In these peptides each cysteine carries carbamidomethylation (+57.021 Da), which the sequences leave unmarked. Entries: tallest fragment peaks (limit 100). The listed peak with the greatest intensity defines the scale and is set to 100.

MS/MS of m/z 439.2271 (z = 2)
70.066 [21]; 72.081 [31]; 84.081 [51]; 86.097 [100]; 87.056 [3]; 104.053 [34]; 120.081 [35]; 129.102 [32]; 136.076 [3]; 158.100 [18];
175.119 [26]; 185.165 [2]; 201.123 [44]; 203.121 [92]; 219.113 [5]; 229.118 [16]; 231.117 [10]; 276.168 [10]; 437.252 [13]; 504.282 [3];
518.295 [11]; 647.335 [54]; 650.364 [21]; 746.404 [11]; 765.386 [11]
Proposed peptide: MVELETR
Assignment confidence: almost certain, 99%
Molecular formula: C36H64N10O13S
Monoisotopic mass: 876.4375 Da
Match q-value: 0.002
Source protein: Protein SlyX homolog (slyX, Q88NJ9)
Location: 7-13
Order not fixed by the main ion series: L4-E5
Fragment annotation: imm. V 72.081, imm. L/I 86.097, imm. M 104.053, y1 175.119, internal VE-28 201.123, a2 203.121, internal VE 229.118, b2 231.117, y2 276.168, y4 518.295, y5 647.335, y6 746.404

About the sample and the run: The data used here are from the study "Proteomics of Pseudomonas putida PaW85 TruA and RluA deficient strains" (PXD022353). The material is from Pseudomonas putida KT2440. Conditions of this sample: strain: PaW85 (KT2440 isogenic); material: whole cells; genotype: rluA deletion; medium: M9 glucose + casamino acids; time: mid-log phase. Proteolysis: trypsin. Instrument: LTQ Orbitrap XL.